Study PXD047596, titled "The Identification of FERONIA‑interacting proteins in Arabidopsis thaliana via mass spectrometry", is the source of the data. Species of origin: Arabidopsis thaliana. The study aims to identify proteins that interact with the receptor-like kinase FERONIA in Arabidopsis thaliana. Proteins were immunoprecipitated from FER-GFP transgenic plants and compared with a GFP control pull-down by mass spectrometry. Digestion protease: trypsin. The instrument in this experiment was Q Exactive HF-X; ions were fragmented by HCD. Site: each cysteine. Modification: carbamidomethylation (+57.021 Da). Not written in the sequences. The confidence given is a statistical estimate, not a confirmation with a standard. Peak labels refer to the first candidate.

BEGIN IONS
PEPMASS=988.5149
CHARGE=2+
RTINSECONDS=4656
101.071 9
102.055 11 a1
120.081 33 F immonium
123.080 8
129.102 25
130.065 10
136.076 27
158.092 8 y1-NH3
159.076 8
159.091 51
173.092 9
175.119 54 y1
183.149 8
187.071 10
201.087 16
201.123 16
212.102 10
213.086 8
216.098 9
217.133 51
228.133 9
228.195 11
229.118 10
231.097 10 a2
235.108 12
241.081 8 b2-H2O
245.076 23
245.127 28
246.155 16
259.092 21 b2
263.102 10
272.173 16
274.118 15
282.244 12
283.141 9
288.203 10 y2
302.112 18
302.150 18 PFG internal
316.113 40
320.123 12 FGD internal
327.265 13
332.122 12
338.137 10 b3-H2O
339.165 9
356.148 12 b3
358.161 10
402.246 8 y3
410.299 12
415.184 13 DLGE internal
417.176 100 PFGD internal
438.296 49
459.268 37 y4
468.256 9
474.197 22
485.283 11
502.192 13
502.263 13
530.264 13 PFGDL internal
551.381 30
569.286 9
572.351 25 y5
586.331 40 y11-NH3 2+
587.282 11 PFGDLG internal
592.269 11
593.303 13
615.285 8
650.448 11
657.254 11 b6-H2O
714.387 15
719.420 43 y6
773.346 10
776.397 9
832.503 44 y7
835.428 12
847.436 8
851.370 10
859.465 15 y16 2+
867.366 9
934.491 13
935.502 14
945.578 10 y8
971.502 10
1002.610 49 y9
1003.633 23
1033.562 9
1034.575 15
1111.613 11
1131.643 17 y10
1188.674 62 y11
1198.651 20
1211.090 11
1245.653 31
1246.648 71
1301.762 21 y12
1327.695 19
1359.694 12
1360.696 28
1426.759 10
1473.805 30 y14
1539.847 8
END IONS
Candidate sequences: {"EEPFGDLGEGILFLGNLR": "almost certain, 99%"}
Formula: C90H138N22O28
Mass error: +5.1 ppm
Cleavages seen: 15 of 17
Observed mass: 1975.015 Da
Stretches of unproven order: G5-D6